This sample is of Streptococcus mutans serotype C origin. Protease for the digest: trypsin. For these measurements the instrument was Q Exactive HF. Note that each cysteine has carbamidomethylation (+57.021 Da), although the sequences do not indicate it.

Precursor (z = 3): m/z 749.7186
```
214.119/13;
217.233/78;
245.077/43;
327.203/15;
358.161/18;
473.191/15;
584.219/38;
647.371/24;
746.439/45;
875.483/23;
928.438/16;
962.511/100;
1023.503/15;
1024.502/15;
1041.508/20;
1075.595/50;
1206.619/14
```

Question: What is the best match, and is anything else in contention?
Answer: EDLDEIVNLMLSEVNTTLAK [secure, 99%]

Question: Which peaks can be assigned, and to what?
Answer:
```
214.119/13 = internal VN;
217.233/78 = ?;
245.077/43 = b2;
327.203/15 = internal IVN;
358.161/18 = b3;
473.191/15 = b4;
584.219/38 = b5-H2O;
647.371/24 = y6;
746.439/45 = y7;
875.483/23 = y8;
928.438/16 = ?;
962.511/100 = y9;
1023.503/15 = b9-H2O;
1024.502/15 = b9-H2O 13C;
1041.508/20 = b9;
1075.595/50 = y10;
1206.619/14 = ?
```